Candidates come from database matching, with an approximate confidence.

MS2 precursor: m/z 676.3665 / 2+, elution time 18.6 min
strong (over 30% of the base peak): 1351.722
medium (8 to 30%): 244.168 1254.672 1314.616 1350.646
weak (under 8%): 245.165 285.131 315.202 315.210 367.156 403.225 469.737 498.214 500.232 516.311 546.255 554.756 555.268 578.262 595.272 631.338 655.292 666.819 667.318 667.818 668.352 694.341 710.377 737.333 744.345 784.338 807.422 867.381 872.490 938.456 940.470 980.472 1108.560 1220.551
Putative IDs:
1. PPADVDVIMVAPK: confident, 99%
Chemical formula: C61H102N14O18S
Calculated mass: 1350.7217 Da
Mass error: -2.4 ppm
Matched intensity: 63%
Bond coverage: 8 of 12
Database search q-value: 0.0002
Protein: Ketol-acid reductoisomerase (NADP(+)) (ilvC, B2URB8)
Protein positions: 117-129
Cleavage: one end was not made by the enzyme
Residues the ladder does not order: P2-V5, P12-K13
Identified fragments: 244.168 [y2]; 315.202 [y3]; 595.272 [b6]; 694.341 [b7]; 807.422 [b8]; 872.490 [y8]; 938.456 [b9]; 1108.560 [b11]; 1254.672 [y12]; 1351.722 [prec]

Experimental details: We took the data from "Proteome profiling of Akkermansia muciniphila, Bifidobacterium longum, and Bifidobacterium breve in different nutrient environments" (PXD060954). Sample from Akkermansia muciniphila ATCC BAA-835. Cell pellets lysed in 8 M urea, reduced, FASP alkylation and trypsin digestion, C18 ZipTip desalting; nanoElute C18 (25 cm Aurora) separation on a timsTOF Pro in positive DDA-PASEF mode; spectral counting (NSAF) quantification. The sample: strain: ATCC BAA-835; treatment: monoculture; medium: BHI base medium; material: cell pellet; time: 24 h. The proteins had been digested by trypsin. The instrument used was timsTOF Pro.